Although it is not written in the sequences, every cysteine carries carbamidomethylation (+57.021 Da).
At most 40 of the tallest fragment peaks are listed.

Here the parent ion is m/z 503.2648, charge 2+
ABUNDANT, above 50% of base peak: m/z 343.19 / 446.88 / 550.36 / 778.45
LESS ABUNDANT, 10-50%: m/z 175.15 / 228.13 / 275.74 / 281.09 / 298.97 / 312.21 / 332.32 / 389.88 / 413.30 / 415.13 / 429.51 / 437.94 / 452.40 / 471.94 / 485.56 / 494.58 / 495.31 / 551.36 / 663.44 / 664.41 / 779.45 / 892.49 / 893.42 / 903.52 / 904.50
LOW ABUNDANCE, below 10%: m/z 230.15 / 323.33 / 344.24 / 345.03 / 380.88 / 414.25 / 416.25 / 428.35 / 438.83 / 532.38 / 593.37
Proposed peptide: INDIHTHR [0.99]
Mods: none; Elemental formula: C42H68N16O13; Monoisotopic mass: 1004.5152 Da; Precursor error: -0.1 ppm; Bonds covered: 7 of 7; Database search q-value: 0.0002; Precursor neutral mass: 1004.515 Da; Residues the ladder does not order: none
Peak labels: y1 = 175.15, b2 = 228.13, y4²⁺ = 275.74, y2 = 312.21, y5-H2O²⁺ = 323.33, y5²⁺ = 332.32, b3 = 343.19, y6-H2O²⁺ = 380.88, y6²⁺ = 389.88, y3 = 413.30, y3 13C = 414.25, a4 = 428.35, y7-H2O²⁺ = 437.94, y7²⁺ = 446.88, precursor-H2O²⁺ = 494.58, y4-H2O = 532.38, y4 = 550.36, y4 13C = 551.36, b5 = 593.37, y5 = 663.44, y5 13C = 664.41, y6 = 778.45, y6 13C = 779.45, y7 = 892.49, y7 13C = 893.42

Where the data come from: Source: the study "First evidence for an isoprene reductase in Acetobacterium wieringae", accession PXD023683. Conditions of this sample: organism: enrichment culture (Acetobacterium wieringae and Comamonas sp.); material: cells; medium: H2/bicarbonate minimal medium; treatment: isoprene; time: 10 days. Digestion enzyme: trypsin. How were the spectra acquired? On Orbitrap Fusion Lumos, using HCD. Fragment tolerance: 0.5 m/z.